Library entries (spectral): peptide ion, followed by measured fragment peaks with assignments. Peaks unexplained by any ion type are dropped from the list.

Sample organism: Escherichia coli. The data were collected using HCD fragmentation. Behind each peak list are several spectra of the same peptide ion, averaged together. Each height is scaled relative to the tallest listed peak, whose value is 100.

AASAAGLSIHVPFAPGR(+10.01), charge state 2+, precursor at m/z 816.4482
110.071 <47> Imm-H
115.087 <14> a2
120.081 <27> Imm-F
141.102 <14> int AP-CO
143.081 <17> b2
143.117 <9> int GL-CO
155.081 <10> int PG
169.097 <20> int AP
171.112 <14> int GL
185.127 <32> y1
197.128 <8> int VP
209.139 <10> int HV-CO
212.102 <28> b3-H2O
237.134 <10> int HV
283.139 <16> b4-H2O
301.150 <10> b4
313.185 <15> int AAGL
338.181 <12> int SIH
339.201 <25> y3
410.237 <9> y4
654.358 <100> y6
753.426 <22> y7
890.485 <29> y8
1003.569 <10> y9
1090.600 <20> y10
1260.707 <13> y12
Match probability: 99%

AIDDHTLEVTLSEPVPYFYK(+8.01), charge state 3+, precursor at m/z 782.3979
102.055 <16> Imm-E
110.071 <28> Imm-H
120.081 <26> Imm-F
136.075 <27> Imm-Y
137.116 <21> y1-H2O
155.126 <21> y1
157.133 <28> a2
185.128 <12> b2
187.144 <25> int TL-CO
215.138 <10> int TL
233.128 <54> int PY-CO
261.122 <83> int PY
318.189 <29> y2
408.190 <59> int PYF
465.257 <36> y3
524.245 <14> a5
552.240 <16> b5
571.253 <11> int PYFY
628.320 <11> y4
635.276 <14> b6-H2O
653.287 <29> b6
725.373 <100> y5
748.360 <14> b7-H2O
766.370 <18> b7
877.402 <10> b8-H2O
895.413 <48> b8
921.494 <24> y7
994.481 <17> b9
1077.518 <19> b10-H2O
Match probability: 99%

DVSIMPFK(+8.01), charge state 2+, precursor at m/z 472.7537
104.053 <8> Imm-M
120.081 <10> Imm-F
137.116 <13> y1-H2O
155.126 <19> y1
173.128 <21> int SI-CO
187.107 <100> a2
201.105 <2> int MP-CO
201.123 <16> int SI
215.102 <7> b2
229.100 <2> int MP
284.123 <4> b3-H2O
284.184 <4> y2-H2O
302.134 <1> b3
302.194 <23> y2
376.168 <5> int MPF
381.236 <2> y3-H2O
399.247 <41> y3
512.277 <2> y4-H2O
530.287 <9> y4
730.402 <4> y6
Match probability: 99%

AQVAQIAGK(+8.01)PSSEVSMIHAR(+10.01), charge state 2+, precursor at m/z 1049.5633
101.071 <14> Imm-Q
110.071 <9> Imm-H
171.113 <9> int VA
183.076 <17> b2-NH3
185.127 <11> y1
194.138 <11> int GK(+8.01)
200.103 <100> b2
256.164 <5> y2
265.174 <4> int AGK(+8.01)
282.144 <5> b3-NH3
353.181 <8> b4-NH3
370.208 <26> b4
384.224 <5> int AQIA
393.223 <9> y3
481.240 <6> b5-NH3
498.266 <11> b5
506.308 <4> y4
611.350 <5> b6
724.379 <6> y6
823.447 <9> y7
1126.553 <4> y10
1205.590 <10> y11-H2O
1223.606 <74> y11
1359.715 <5> y12
1416.736 <22> y13
1487.773 <25> y14
1600.855 <8> y15
Match probability: 99%

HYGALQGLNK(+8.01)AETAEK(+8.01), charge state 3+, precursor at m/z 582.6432
101.071 <16> Imm-Q
102.055 <11> Imm-E
110.071 <100> Imm-H
129.066 <7> int GA
136.075 <18> Imm-Y
137.116 <45> y1-H2O
155.127 <18> y1
157.133 <5> int AL-CO
173.092 <6> int TA
185.127 <11> int AL
201.087 <5> int AE
221.092 <10> int YG
266.159 <11> y2-H2O
273.134 <24> a2
284.169 <5> y2
292.128 <9> int YGA
301.129 <23> b2
340.139 <6> b3-H2O
358.150 <5> b3
429.187 <19> b4
456.253 <8> y4
514.277 <6> a5
542.271 <12> b5
656.333 <10> y6
727.350 <8> b7
Match probability: 99%